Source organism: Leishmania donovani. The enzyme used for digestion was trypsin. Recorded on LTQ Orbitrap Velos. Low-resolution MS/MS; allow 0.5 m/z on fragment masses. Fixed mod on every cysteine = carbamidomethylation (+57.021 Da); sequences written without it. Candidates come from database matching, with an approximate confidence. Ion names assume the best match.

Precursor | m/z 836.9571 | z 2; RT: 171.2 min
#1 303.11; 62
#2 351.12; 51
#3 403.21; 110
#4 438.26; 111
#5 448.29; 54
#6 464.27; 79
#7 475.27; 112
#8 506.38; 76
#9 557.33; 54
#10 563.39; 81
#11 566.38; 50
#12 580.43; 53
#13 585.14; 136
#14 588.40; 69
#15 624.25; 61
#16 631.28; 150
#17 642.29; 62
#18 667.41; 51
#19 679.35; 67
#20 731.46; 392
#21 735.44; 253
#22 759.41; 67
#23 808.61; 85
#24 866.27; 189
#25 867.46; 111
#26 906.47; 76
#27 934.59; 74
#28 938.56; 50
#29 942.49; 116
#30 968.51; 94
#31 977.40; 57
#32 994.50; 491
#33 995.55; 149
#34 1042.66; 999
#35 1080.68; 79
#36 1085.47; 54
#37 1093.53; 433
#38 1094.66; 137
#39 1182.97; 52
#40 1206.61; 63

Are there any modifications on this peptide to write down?
No modification to report.

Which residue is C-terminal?
R (arginine).

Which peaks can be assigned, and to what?
y9 = 994.50; y10 = 1093.53; y7 = 735.44; y8 = 866.27; y9 isotope = 995.55; y10 isotope = 1094.66; y5 = 475.27; y8 isotope = 867.46; b6-NH3 = 563.39; y6 = 588.40; b7 = 679.35; y11 = 1206.61; y3 = 303.11; y9-NH3 = 977.40; b10 = 1085.47; b6 = 580.43; b9 = 938.56

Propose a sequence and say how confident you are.
LAGPQLVQMFIGDGAR [0.90]

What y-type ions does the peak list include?
y3, y5, y6, y7, y8, y9, y10 and y11.

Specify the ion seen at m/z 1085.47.
The m/z 1085.47 peak is b10, meaning the first 10 residues (LAGPQLVQMF), charge 1+.

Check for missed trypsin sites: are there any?
The peptide contains none.